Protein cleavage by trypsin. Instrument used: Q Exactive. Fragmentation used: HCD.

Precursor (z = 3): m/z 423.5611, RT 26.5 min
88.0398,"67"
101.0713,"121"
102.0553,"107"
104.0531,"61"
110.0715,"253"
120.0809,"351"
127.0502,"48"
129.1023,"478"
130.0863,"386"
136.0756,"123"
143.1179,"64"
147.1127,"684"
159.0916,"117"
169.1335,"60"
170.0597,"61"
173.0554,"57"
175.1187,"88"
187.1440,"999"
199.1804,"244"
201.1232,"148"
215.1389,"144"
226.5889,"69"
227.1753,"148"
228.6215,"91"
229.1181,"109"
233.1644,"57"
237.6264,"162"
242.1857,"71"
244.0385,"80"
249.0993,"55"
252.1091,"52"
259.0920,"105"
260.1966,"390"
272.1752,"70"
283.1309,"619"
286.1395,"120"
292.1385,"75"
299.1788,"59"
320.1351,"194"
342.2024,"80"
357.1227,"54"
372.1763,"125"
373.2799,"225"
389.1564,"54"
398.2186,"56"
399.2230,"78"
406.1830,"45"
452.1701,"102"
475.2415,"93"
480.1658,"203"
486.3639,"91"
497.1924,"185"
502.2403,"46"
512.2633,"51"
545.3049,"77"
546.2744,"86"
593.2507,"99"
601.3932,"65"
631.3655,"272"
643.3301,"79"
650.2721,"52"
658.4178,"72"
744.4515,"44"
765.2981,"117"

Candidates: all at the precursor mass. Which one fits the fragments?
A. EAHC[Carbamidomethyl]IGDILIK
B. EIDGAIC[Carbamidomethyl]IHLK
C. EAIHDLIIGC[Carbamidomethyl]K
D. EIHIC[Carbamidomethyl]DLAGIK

Which one? A, EAHC[Carbamidomethyl]IGDILIK. Totals of matched b and y ions: 7 for A, 2 for B, 1 for C and 2 for D.

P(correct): 99%
Matched peaks: 187.1440: y3^2+ | 147.1127: y1 | 129.1023: y1-H2O | 260.1966: y2 | 130.0863: y1-NH3 | 110.0715: imm H | 199.1804: int IL-CO | 373.2799: y3 | 480.1658: b4-H2O | 320.1351: b3-H2O | 227.1753: int IL | 201.1232: int DI-CO | 286.1395: int IGD | 765.2981: b7-H2O | 229.1181: int DI | 102.0553: a1 | 593.2507: b5-H2O | 486.3639: y4 | 342.2024: int DIL | 399.2230: int IGDI | 658.4178: y6 | 242.1857: y2-H2O | 88.0398: imm D | 601.3932: y5 | 173.0554: int GD | 650.2721: b6-H2O
Likely co-fragmented peptide: FLHNIPAWNR, charge 3, m/z 423.23; its peaks: 175.1187: y1 | 398.2186: b3 | 475.2415: y3 | 512.2633: b4 | 546.2744: y4 | 643.3301: y5